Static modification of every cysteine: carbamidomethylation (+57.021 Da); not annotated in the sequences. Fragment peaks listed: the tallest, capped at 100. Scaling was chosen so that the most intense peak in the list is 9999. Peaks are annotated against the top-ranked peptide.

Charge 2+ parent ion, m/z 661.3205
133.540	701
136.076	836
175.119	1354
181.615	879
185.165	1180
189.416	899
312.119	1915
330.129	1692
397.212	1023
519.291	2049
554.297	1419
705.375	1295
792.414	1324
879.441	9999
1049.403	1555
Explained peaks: 175.119 is y1, 519.291 is y5, 705.375 is y6, 792.414 is y7, 879.441 is y8, 330.129 is b3, 312.119 is b3-H2O
Interpretation: EEAISSWGSVTR (0.99)
Modifications: none; Molecular formula: C56H88N16O21; Monoisotopic mass: 1320.6310 Da; Mass error: -3.4 ppm; Intensity explained: 70%; Source protein: RAB11-binding protein RELCH-like (LOC113501407, A0A7E5WCG4); Residues: 976-987; Precursor neutral mass: 1320.626 Da

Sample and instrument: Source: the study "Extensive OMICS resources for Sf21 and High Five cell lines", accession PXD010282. Species in the dataset: Spodoptera frugiperda and Trichoplusia ni. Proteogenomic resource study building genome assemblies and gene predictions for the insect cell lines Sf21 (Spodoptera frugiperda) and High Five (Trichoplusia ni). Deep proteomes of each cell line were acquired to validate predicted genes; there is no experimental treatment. The sample: strain: High Five; material: cells; extract: tryptic peptides, high pH reversed-phase prefractionated; method: MaxQuant Andromeda peak list, HCD FTMS. The protease used was trypsin. These are deconvoluted peaks, so an ion of higher charge, the precursor included, can appear at its 1+ m/z.